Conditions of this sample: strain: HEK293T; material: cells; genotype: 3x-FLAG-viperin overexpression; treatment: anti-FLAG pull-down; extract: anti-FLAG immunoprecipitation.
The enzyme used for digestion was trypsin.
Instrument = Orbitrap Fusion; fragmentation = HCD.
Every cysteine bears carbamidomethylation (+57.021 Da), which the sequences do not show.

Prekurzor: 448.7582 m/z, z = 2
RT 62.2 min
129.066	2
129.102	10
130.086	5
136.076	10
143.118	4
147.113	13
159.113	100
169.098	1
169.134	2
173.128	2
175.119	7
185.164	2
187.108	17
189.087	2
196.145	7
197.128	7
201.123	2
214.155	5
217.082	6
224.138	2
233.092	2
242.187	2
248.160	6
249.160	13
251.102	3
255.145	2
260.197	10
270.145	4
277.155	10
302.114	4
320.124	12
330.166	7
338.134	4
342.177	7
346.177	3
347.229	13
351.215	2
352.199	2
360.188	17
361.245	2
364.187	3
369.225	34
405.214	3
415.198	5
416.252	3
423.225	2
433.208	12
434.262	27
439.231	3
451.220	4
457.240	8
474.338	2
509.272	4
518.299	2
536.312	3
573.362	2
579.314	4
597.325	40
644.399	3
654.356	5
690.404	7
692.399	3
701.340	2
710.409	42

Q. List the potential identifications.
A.
- SVIYSSLK | 99%

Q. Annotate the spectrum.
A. 129.10 y1-18, 130.09 y1-17, 136.08 Y immonium, 147.11 y1, 159.11 a2, 169.10 b2-18, 173.13 int. SL-28, 187.11 b2, 201.12 int. SL, 233.09 int. YS-18, 242.19 y2-18, 249.16 int. IY-28, 251.10 int. YS, 260.20 y2, 277.16 int. IY, 320.12 int. YSS-18, 338.13 int. YSS, 346.18 int. IYS-18, 347.23 y3, 364.19 int. IYS, 416.25 y4-18, 434.26 y4, 451.22 int. IYSS, 579.31 y5-18, 597.33 y5, 692.40 y6-18, 710.41 y6

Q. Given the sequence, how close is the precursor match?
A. The m/z calculates to 448.7580, so the error is +0.4 ppm.

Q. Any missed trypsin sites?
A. None.